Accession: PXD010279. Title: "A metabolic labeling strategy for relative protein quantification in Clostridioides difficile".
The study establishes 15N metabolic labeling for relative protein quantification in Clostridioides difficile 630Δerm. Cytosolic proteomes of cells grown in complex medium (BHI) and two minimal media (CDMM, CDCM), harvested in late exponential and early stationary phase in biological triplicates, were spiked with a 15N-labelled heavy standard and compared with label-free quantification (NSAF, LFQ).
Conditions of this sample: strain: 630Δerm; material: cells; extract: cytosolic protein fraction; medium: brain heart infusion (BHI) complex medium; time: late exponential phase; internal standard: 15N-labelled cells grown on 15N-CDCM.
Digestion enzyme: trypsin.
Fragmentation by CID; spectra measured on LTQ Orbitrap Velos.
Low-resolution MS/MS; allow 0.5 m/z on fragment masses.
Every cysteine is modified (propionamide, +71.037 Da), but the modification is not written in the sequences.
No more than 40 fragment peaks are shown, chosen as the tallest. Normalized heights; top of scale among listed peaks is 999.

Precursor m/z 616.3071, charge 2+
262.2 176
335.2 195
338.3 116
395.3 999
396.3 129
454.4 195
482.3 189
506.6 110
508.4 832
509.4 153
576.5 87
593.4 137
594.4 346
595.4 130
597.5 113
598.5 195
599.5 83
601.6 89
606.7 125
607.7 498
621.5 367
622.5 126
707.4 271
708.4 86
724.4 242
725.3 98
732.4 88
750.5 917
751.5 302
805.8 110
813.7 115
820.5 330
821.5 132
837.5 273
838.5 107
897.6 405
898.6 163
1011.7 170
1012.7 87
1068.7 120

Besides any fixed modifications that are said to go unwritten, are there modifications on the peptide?
No, none.

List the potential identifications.
1. YGNFEIIGYR: very high, 99%

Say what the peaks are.
335.2 is b3 | 338.3 is y2 | 395.3 is y3 | 396.3 is y3 M+1 | 454.4 is a4 | 482.3 is b4 | 506.6 is y8^2+ | 508.4 is y4 | 509.4 is y4 M+1 | 594.4 is b5-NH3 | 595.4 is b5-NH3 M+1 | 607.7 is precursor-H2O^2+ | 621.5 is y5 | 622.5 is y5 M+1 | 707.4 is b6-NH3 | 708.4 is b6-NH3 M+1 | 724.4 is b6 | 725.3 is b6 M+1 | 750.5 is y6 | 751.5 is y6 M+1 | 820.5 is b7-NH3 | 821.5 is b7-NH3 M+1 | 837.5 is b7 | 838.5 is b7 M+1 | 897.6 is y7 | 898.6 is y7 M+1 | 1011.7 is y8 | 1012.7 is y8 M+1 | 1068.7 is y9

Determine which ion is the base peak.
Ion y3 is the peak at m/z 395.3: the last 3 residues (GYR), charge 1+.

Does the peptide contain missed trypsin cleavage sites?
None present.